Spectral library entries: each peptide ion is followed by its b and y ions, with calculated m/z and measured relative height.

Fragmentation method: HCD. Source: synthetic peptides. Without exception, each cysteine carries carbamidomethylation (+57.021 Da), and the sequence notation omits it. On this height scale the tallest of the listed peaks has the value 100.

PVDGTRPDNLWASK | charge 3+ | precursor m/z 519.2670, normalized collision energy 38
<pre>
(147.113 54) y1
(197.128 27) b2
(234.145 100) y2
(305.182 53) y3
(312.155 9) b3
(313.666 1) b6^2
(369.177 2) b4
(419.706 4) b8^2
(465.738 2) y8^2
(470.225 1) b5
(476.728 17) b9^2
(491.261 20) y4
(533.270 8) b10^2
(543.788 1) y9^2
(604.345 4) y5
(622.823 40) y11^2
(626.309 5) b11^2
(661.828 2) b12^2
(680.336 39) y12^2
(718.388 6) y6
(729.870 31) y13^2
(833.415 2) y7
(838.405 8) b8
(930.468 11) y8
(952.448 17) b9
(1065.532 16) b10
</pre>

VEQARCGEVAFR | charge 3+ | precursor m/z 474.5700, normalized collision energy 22
<pre>
(229.118 24) b2
(246.650 1) y4^2
(322.187 2) y2
(357.177 3) b3
(393.224 7) y3
(465.709 5) b8^2
(492.293 6) y4
(497.748 4) y8^2
(515.243 1) b9^2
(533.267 20) y9^2
(597.296 100) y10^2
(661.817 40) y11^2
(930.410 1) b8
</pre>

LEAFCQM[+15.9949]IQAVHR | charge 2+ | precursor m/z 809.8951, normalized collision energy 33
<pre>
(175.119 100) y1
(243.134 65) b2
(312.178 57) y2
(314.171 44) b3
(411.246 25) y3
(482.283 38) y4
(579.779 15) y9^2
(610.342 51) y5
(653.313 17) y10^2
(688.832 15) y11^2
(723.426 31) y6
(870.461 28) y7
(998.520 39) y8
(1158.551 32) y9
(1305.619 15) y10
(1376.656 14) y11
</pre>

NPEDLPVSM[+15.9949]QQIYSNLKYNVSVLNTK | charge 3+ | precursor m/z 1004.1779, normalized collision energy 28
<pre>
(147.113 7) y1
(212.103 27) b2
(248.160 10) y2
(341.146 20) b3
(362.203 22) y3
(456.173 92) b4
(475.287 24) y4
(569.257 42) b5
(574.356 7) y5
(583.332 3) y10^2
(661.388 22) y6
(740.412 8) y13^2
(760.456 5) y7
(765.378 5) b7
(821.944 8) y14^2
(874.499 15) y8
(942.515 3) y16^2
(987.485 3) b17^2
(1006.544 7) y17^2
(1037.563 24) y9
(1080.062 5) y18^2
(1123.578 25) y19^2
(1165.658 14) y10
(1173.112 7) y20^2
(1221.639 100) y21^2
(1255.562 5) b11
(1278.181 10) y22^2
(1335.694 14) y23^2
(1479.817 7) y13
(1642.880 15) y14
(1755.964 3) y15
</pre>

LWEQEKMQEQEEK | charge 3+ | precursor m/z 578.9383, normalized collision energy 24
<pre>
(147.113 1) y1
(276.155 3) y2
(300.171 23) b2
(429.213 2) b3
(525.250 1) y8^2
(533.257 1) y4
(589.772 4) y9^2
(653.801 11) y10^2
(662.299 2) y5
(718.322 100) y11^2
(790.358 2) y6
(811.362 36) y12^2
(921.398 3) y7
</pre>

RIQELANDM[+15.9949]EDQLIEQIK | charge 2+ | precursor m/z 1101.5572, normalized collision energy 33
<pre>
(147.113 28) y1
(260.197 41) y2
(270.192 9) b2
(388.255 30) y3
(398.251 22) b3
(517.298 65) y4
(527.294 37) b4
(544.264 7) b9^2
(608.785 7) b10^2
(630.382 26) y5
(640.378 52) b5
(666.298 19) b11^2
(711.415 57) b6
(730.328 44) b12^2
(743.466 11) y6
(746.353 6) y12^2
(786.870 67) b13^2
(825.458 30) b7
(843.412 7) b14^2
(871.525 19) y7
(940.485 100) b8
(986.552 7) y8
(1023.507 11) y17^2
(1087.520 13) b9
(1216.563 15) b10
(1331.590 48) b11
(1459.648 26) b12
(1491.700 9) y12
(1572.732 26) b13
(1685.816 13) b14
(1814.859 13) b15
(1942.917 4) b16
</pre>

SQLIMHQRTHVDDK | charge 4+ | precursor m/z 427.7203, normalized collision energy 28
<pre>
(147.113 22) y1
(216.098 52) b2
(262.140 69) y2
(307.151 2) y5^2
(329.182 4) b3
(377.167 10) y3
(379.192 13) y9^3
(419.716 5) b7^2
(422.872 29) y10^3
(435.725 4) y7^2
(460.566 33) y11^3
(476.235 7) y4
(482.914 2) b12^3
(498.261 83) y12^3
(499.754 23) y8^2
(540.947 2) y13^3
(568.284 54) y9^2
(613.294 2) y5
(616.819 24) b10^2
(633.804 100) y10^2
(690.346 20) y11^2
(714.342 1) y6
(870.443 3) y7
(998.501 2) y8
</pre>

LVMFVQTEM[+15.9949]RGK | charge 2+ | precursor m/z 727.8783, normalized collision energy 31
<pre>
(147.113 5) y1
(204.134 5) y2
(213.160 100) b2
(344.200 46) b3
(360.235 11) y3
(433.213 6) y7^2
(482.748 14) y8^2
(491.269 25) b4
(507.271 12) y4
(556.282 23) y9^2
(621.802 63) y10^2
(636.313 12) y5
(671.336 12) y11^2
(718.396 2) b6
(737.361 37) y6
(865.420 58) y7
(948.486 2) b8
(964.488 42) y8
(1095.521 3) b9
(1111.556 28) y9
(1242.597 25) y10
</pre>

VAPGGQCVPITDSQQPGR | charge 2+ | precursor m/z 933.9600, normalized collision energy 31
<pre>
(175.119 1) y1
(329.193 15) y3
(457.252 3) y4
(510.267 2) b6
(549.781 1) y10^2
(670.298 5) b7
(672.342 12) y6
(769.366 9) b8
(787.369 5) y7
(848.907 81) y16^2
(884.426 6) y17^2
(888.417 10) y8
(1001.501 2) y9
(1080.551 2) b11
(1098.554 100) y10
(1197.622 10) y11
(1357.653 9) y12
(1599.754 1) y15
</pre>

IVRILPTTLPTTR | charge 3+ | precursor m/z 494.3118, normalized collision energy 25
<pre>
(237.637 26) y4^2
(294.179 4) y5^2
(298.218 1) b5^2
(346.745 4) b6^2
(377.214 4) y3
(397.268 1) b7^2
(443.753 3) y8^2
(447.792 5) b8^2
(474.267 100) y4
(482.345 2) b4
(587.351 7) y5
(595.429 12) b5
(688.399 7) y6
(789.446 2) y7
(793.529 4) b7
(886.499 1) y8
(894.577 20) b8
(1007.661 6) b9
</pre>

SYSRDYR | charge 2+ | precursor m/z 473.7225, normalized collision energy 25
<pre>
(175.119 4) y1
(251.103 2) b2
(338.182 100) y2
(453.209 2) y3
(494.236 1) b4
(609.263 91) b5
(772.326 2) b6
</pre>